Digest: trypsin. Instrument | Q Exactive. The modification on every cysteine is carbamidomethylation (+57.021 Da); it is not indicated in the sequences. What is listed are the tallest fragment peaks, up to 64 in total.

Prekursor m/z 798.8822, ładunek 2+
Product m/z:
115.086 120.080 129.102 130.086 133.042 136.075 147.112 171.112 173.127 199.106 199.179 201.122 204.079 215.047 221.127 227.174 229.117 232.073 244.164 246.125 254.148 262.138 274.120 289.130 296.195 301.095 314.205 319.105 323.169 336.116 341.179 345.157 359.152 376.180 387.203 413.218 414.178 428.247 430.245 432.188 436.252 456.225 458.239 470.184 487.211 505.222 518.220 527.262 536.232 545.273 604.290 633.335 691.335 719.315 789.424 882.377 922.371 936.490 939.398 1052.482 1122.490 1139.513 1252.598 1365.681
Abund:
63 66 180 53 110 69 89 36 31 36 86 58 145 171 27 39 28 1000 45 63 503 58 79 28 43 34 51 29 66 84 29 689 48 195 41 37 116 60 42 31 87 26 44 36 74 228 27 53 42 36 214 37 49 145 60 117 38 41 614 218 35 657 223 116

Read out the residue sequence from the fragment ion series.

The precursor sits at m/z 798.8822 with charge 2+, so the neutral mass is 1595.750 Da.

Reading the y ions from the C-terminus, with water plus a proton (19.018) as the start:
y1 147.112: +128.094 = K
y2 262.138: +115.026 = D
y3 376.180: +114.042 = N
y4 505.222: +129.042 = E
y5 604.290: +99.068 = V
y6 719.315: +115.025 = D
y7 882.377: +163.062 = Y
y8 939.398: +57.021 = G
y9 1052.482: +113.084 = L/I
y10 1139.513: +87.031 = S
y11 1252.598: +113.085 = L/I
y12 1365.681: +113.083 = L/I
Remaining mass between the last y ion and MH+: 231.08 = maybe A + C(+57.02); order not shown

b-ion series, N-terminus onward, starting at 1.007 (a proton):
b2 232.073: +231.066 = maybe A + C(+57.02); order not shown
b3 345.157: +113.084 = L/I
b4 458.239: +113.082 = L/I
b5 545.273: +87.034 = S

Partial sequence: <231.066>LLSLGYDVENDK. Any L could be I.

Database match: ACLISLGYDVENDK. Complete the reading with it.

231.066: AC(cam), 231.068 by calculation
Total: 1595.750 Da calculated, 1595.750 Da from the precursor.

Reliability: 99%
Ion assignments:
129.102 y1-H2O
130.086 y1-NH3
133.042 immonium C(cam)
136.075 immonium Y
147.112 y1
171.112 internal LG
173.127 internal IS-CO
199.179 internal LI-CO
201.122 internal IS
204.079 a2
227.174 internal LI
229.117 internal VE
232.073 b2
246.125 internal CL-CO
262.138 y2
274.120 internal CL
296.195 internal LIS-H2O
314.205 internal LIS
336.116 internal GYD
345.157 b3
359.152 y3-NH3
376.180 y3
387.203 internal CLI
430.245 a4
458.239 b4
487.211 y4-H2O
505.222 y4
527.262 b5-H2O
545.273 b5
604.290 y5
719.315 y6
882.377 y7
922.371 y8-NH3
939.398 y8
1052.482 y9
1122.490 y10-NH3
1139.513 y10
1252.598 y11
1365.681 y12